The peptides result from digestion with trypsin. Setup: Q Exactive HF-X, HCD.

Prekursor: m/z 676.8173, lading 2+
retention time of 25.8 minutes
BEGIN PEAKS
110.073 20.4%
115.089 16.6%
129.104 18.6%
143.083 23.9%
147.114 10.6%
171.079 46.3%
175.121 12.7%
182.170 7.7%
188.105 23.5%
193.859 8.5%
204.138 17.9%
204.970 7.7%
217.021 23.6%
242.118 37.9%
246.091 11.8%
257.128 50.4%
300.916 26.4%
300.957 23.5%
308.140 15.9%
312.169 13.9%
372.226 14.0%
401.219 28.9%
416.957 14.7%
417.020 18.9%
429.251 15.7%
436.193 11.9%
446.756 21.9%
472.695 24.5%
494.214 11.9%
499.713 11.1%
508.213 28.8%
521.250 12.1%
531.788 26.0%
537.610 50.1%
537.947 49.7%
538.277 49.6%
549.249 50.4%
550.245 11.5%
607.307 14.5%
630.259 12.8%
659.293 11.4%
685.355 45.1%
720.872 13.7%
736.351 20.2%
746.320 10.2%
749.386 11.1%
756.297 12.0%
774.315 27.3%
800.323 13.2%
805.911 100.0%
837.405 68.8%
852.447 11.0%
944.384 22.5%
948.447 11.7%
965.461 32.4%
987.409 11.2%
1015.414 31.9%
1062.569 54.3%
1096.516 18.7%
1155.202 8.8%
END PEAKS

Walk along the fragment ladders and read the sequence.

With a charge of 2+, the precursor at m/z 676.8173 amounts to 1351.620 Da as a neutral molecule.

Reading the y ions from the C-terminus, with water plus a proton (19.018) as the start:
y1 175.121: +156.103 = R
y ion 607.307: +432.186 = a gap that this step does not resolve
y ion 736.351: +129.044 = E
y ion 837.405: +101.054 = T
y ion 965.461: +128.056 = Q
y ion 1096.516: +131.055 = M
From the last y ion to the whole peptide (MH+): 256.11 = a mass that would fit Q + Q

b series, read from the N-terminus, starting from a proton (1.007):
b2 143.083: +142.076 = a mass that would fit A + A
b3 257.128: +114.045 = N
b ion 746.320: +489.192 = a gap that this step does not resolve

Reading, N- to C-terminus: [gap 142.076]NMQTE[gap 432.186]R (unresolved stretches are given as masses).

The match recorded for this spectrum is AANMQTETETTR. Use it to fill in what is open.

142.076 = AA (calculated 142.074)
432.186 = TETT (calculated 432.186)
The peptide's calculated mass is 1351.604 Da.

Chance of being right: 99%
Identified fragments: {"y7+": 837.405, "b3+": 257.128, "y8+": 965.461, "b2+": 143.083, "y6+": 736.351, "y9+": 1096.516, "a2+": 115.089, "y5+": 607.307, "y1+": 175.121, "y8-NH3+": 948.447, "b7+": 746.320}